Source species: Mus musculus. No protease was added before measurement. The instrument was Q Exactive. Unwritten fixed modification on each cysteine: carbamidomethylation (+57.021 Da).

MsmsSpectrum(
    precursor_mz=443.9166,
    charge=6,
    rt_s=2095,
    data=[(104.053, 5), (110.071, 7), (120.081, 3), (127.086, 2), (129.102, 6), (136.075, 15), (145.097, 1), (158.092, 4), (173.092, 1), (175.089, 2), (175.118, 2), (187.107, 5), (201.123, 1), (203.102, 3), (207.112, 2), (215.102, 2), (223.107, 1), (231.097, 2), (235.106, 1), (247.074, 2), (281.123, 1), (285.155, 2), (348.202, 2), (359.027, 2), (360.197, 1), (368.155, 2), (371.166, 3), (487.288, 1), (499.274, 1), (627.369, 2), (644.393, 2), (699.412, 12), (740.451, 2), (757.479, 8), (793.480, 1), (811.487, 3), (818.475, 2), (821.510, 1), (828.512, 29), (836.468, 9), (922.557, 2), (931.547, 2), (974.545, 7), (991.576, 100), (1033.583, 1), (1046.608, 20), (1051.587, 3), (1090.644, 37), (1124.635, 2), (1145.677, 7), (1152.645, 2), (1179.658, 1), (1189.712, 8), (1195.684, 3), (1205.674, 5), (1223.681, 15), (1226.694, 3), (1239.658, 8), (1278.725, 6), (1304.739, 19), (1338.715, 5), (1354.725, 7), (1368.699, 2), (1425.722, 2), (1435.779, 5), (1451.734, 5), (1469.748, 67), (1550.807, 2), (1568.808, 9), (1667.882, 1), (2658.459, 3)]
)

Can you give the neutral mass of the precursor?
2657.456 Da = 6 × (m/z − 1.00728).

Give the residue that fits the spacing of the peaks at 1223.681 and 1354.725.
The residue mass of methionine (M) is 131.040, which matches the gap of 131.044.

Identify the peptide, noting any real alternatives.
TEHAKRKTVTAMDVVYALKRQGR [99%]

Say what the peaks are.
y8 991.576 | b13 1469.748 | y9 1090.644 | y7 828.512 | y11 1304.739 | b11 1223.681 | Y immonium 136.075 | b14 1568.808 | y6 757.479 | y10 1189.712 | b12 1354.725 | y8-NH3 974.545 | H immonium 110.071 | b11-H2O 1205.674 | b13-H2O 1451.734 | internal DV-CO 187.107 | y12 1435.779 | M immonium 104.053 | y1-NH3 158.092 | a2 203.102 | p 2658.459 | a11 1195.684 | y7-NH3 811.487 | b9 1051.587 | y6-NH3 740.451 | y5-NH3 627.369 | b10 1152.645 | y5 644.393 | y1 175.118 | internal MD 247.074 | b3 368.155 | b2 231.097 | internal YA-CO 207.112 | internal DV 215.102 | b14-H2O 1550.807 | y3 360.197 | b9-H2O 1033.583 | internal YA 235.106 | internal TV 201.123 | y4-NH3 499.274 | b15 1667.882 | internal TA-CO 145.097 | internal TA 173.092

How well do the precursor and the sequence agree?
Referenced to the computed m/z of 443.9164, the error is +0.4 ppm.

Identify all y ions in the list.
y1, y3, y5, y6, y7, y8, y9, y10, y11 and y12.

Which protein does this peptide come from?
Histone H4 (H4c1, P62806), residues 74 to 96; number of other genes with the same peptide: 1.

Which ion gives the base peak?
m/z 991.576 corresponds to y8, i.e. the last 8 residues (YALKRQGR), charge 1+.